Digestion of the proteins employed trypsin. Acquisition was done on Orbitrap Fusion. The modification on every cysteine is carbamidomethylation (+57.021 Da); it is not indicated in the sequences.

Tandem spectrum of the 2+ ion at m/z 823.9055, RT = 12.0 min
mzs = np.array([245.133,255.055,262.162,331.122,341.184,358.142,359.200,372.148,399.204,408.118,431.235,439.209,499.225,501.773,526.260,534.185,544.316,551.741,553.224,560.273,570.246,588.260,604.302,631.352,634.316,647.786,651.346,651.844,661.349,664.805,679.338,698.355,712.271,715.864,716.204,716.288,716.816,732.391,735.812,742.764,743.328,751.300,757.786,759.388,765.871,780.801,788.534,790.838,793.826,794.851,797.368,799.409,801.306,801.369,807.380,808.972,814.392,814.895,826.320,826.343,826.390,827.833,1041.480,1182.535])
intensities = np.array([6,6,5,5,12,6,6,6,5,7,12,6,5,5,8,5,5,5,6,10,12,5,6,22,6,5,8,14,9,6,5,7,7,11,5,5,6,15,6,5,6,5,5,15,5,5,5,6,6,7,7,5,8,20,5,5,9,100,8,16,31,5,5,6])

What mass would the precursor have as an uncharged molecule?
1645.796 Da, the result of (m/z minus 1.00728) times 2.

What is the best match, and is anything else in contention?
ESEKNNNVTSIQQR
Match probability: 99%
Next best: nothing close

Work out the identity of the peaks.
mz,ion
814.895,precursor-H2O^2+
631.352,y5
732.391,y6
759.388,y13^2+
431.235,y3
570.246,b5-H2O
715.864,y12^2+
651.346,y11^2+
544.316,y4
588.260,b5

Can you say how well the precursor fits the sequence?
The theoretical value, m/z 823.9083, yields a relative error of -3.4 ppm.

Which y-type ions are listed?
y3, y4, y5, y6, y11, y12 and y13.